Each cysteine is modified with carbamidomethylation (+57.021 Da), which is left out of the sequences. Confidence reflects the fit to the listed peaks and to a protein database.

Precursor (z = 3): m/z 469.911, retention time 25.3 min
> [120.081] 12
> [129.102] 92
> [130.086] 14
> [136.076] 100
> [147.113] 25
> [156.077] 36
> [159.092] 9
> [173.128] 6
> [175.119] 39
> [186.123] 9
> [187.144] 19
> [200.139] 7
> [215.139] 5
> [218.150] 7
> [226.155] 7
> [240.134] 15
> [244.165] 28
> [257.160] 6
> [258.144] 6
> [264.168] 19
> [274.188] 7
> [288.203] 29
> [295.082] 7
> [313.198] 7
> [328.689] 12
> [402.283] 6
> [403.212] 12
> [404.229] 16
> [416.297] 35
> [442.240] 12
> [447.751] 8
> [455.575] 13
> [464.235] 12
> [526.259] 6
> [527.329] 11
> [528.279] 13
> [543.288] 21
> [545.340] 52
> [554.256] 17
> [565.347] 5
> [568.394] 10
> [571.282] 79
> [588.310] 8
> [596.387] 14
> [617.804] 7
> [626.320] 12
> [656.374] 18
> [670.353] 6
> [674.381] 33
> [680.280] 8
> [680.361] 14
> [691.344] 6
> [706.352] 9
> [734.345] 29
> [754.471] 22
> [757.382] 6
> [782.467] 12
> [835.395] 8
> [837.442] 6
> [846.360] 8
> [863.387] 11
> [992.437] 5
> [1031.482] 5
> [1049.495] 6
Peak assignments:
175.119: y1+
288.203: y2+
416.297: y3+
545.340: y4+
674.381: y5+
837.442: y6+
626.320: y9++
313.198: b2+
442.240: b3+
571.282: b4+
734.345: b5+
863.387: b6+
992.437: b7+
200.139: y3-NH3++
527.329: y4-H2O+
264.168: y4-H2O++
656.374: y5-H2O+
328.689: y5-H2O++
617.804: y9-NH3++
554.256: b4-NH3+
846.360: b6-NH3+
129.102: a1+
543.288: a4+
706.352: a5+
835.395: a6+
464.235: p-NH3+++
240.134: int. EK-H2O
258.144: int. EK
136.076: imm. Y
Assignment: (carb)-IREEYEEKIR (confident, 99%)
Formula: C60H98N18O21
Explained intensity: 64%
Bonds covered: 9 of 9
Protein: GTPase IMAP family member 4 (GIMAP4, Q9NUV9)
Species: Homo sapiens
Precursor neutral mass: 1406.711 Da
Order not shown by the fragments: none

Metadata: Sample origin: Homo sapiens. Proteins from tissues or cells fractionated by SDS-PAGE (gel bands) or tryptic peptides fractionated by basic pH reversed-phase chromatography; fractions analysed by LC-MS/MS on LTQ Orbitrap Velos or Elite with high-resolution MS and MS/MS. Sample conditions: clinical group: histologically normal; time: adult; material: natural killer cells; extract: basic reversed-phase peptide fractionation; method: basic reversed-phase fractionation, LTQ Orbitrap Elite; fraction: 15. The sample was digested using trypsin. Ion dissociation was performed by HCD.